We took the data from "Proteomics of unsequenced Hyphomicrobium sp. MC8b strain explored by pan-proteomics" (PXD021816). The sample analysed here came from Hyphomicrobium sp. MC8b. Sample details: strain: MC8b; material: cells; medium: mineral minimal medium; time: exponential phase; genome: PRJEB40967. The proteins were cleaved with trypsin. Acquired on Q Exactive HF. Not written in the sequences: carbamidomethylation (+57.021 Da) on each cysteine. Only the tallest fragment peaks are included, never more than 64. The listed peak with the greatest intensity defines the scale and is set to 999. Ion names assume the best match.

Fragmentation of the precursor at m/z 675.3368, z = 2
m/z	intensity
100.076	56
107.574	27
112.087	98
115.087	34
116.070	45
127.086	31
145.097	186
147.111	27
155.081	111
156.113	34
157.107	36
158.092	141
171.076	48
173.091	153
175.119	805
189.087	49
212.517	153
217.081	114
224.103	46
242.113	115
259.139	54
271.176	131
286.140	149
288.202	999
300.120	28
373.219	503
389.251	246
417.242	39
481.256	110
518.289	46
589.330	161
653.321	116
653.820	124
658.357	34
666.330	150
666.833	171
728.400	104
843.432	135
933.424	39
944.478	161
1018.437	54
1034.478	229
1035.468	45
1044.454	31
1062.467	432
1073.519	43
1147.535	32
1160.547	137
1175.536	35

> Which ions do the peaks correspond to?
m/z 175.119: y1
m/z 288.202: y2
m/z 417.242: y3
m/z 518.289: y4
m/z 589.330: y5
m/z 373.219: y6^2
m/z 481.256: y8^2
m/z 173.091: b2
m/z 933.424: b9
m/z 1062.467: b10
m/z 157.107: y1-18
m/z 158.092: y1-17
m/z 271.176: y2-17
m/z 728.400: y6-17
m/z 843.432: y7-17
m/z 944.478: y8-17
m/z 1073.519: y9-17
m/z 1160.547: y10-17
m/z 155.081: b2-18
m/z 242.113: b3-18
m/z 1044.454: b10-18
m/z 145.097: a2
m/z 1034.478: a10
m/z 666.330: parent-18^2
m/z 171.076: internal-TS-18
m/z 189.087: internal-TS
m/z 217.081: internal-SE
m/z 112.087: Imm-R-17
m/z 666.833: parent-18^2 13C

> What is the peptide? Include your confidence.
{"ATSETDRATELR": "99%"}

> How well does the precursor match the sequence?
That is an error of +0.6 ppm, since the calculated m/z is 675.3364.

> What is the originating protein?
RNA polymerase-binding transcription factor DksA (dksA, A0A1I7N342, Hyphomicrobium facile), residues 177 to 188; it is shared, with other genes numbering 1.

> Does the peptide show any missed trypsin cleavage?
1, on the C-terminal side of R7.